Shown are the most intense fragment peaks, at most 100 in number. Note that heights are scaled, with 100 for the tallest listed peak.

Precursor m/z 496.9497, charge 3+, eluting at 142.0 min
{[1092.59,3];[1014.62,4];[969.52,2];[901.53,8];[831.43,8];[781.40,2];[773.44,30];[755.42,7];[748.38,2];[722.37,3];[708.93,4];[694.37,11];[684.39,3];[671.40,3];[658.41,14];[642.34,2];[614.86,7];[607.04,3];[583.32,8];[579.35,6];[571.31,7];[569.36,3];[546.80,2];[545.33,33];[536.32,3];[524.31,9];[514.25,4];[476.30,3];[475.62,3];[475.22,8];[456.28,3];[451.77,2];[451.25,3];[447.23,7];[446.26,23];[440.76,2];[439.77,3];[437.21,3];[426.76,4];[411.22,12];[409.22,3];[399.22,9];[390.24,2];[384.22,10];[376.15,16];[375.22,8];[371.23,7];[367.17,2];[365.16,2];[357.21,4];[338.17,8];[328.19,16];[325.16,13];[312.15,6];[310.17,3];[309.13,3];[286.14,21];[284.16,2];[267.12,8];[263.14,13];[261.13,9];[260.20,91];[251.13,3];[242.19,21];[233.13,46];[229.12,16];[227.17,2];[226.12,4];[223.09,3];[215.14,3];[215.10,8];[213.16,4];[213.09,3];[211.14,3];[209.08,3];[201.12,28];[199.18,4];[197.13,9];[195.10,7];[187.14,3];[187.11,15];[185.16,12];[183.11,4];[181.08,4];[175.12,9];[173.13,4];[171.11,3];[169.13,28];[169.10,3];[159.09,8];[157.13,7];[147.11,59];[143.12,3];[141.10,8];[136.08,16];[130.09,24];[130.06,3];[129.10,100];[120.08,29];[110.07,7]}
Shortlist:
1. M[+15.9949]IDVLKDIVADIK | 0.99
Intensity explained: 60%
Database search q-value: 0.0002
Assignments:
129.10 y1-H2O
130.09 y1-NH3
147.11 y1
197.13 b2-CH4SO
233.13 a2
242.19 y2-H2O
260.20 y2
261.13 b2
286.14 internal VAD
312.15 b3-CH4SO
328.19 internal IDV
357.21 y3-H2O
375.22 y3
376.15 b3
399.22 internal DIVA
411.22 b4-CH4SO
446.26 y4
447.23 a4
456.28 internal DVLK
475.22 b4
475.62 prec-CH4SO^3+
524.31 b5-CH4SO
545.33 y5
614.86 y11^2+
658.41 y6
671.40 y12^2+
755.42 y7-H2O
773.44 y7
831.43 b7
901.53 y8
1014.62 y9

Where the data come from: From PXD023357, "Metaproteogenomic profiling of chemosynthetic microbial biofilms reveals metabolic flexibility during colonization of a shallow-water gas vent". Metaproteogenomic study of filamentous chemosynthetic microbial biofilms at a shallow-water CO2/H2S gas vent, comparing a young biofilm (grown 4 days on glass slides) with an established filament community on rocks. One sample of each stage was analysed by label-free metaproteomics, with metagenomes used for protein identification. Conditions of this sample: organism: microbial mat metagenome (Epsilon- and Gammaproteobacteria); material: filamentous microbial biofilm; setting: shallow-water marine gas vent, about 3 m depth; extract: total protein, Laemmli buffer and urea, in-gel trypsin digest; method: label-free nanoLC-MS/MS, C18, Q Exactive HF, data-dependent acquisition. Digestion protease: trypsin.